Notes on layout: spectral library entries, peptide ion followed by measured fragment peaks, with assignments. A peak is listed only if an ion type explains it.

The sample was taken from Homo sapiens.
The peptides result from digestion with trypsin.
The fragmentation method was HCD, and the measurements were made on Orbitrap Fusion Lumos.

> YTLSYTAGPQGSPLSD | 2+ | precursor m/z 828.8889
Mz 136.075 Int 248 immonium Y
Mz 155.081 Int 84 GP internal
Mz 183.149 Int 437 PL-CO internal
Mz 185.092 Int 59 SP internal
Mz 201.123 Int 121 LS internal
Mz 211.144 Int 407 PL internal
Mz 221.076 Int 422 y2
Mz 226.118 Int 156 PQ internal
Mz 237.123 Int 110 a2
Mz 247.107 Int 185 b2-H2O
Mz 265.118 Int 199 b2
Mz 283.140 Int 116 GPQ internal
Mz 298.176 Int 248 SPL internal
Mz 355.197 Int 74 GSPL internal
Mz 360.191 Int 120 b3-H2O
Mz 370.171 Int 95 PQGS internal
Mz 413.202 Int 176 y4-H2O
Mz 431.213 Int 999 y4
Mz 447.223 Int 159 b4-H2O
Mz 465.234 Int 79 b4
Mz 518.245 Int 93 y5
Mz 610.285 Int 62 b5-H2O
Mz 711.334 Int 80 b6-H2O
Mz 782.369 Int 150 b7-H2O
Mz 800.378 Int 305 b7
Mz 839.389 Int 192 b8-H2O
Mz 857.399 Int 454 b8
Mz 928.434 Int 82 y10
Mz 1029.482 Int 83 y11
Mz 1208.554 Int 258 b12-H2O
Mz 1226.565 Int 110 b12
Assignment confidence: 99%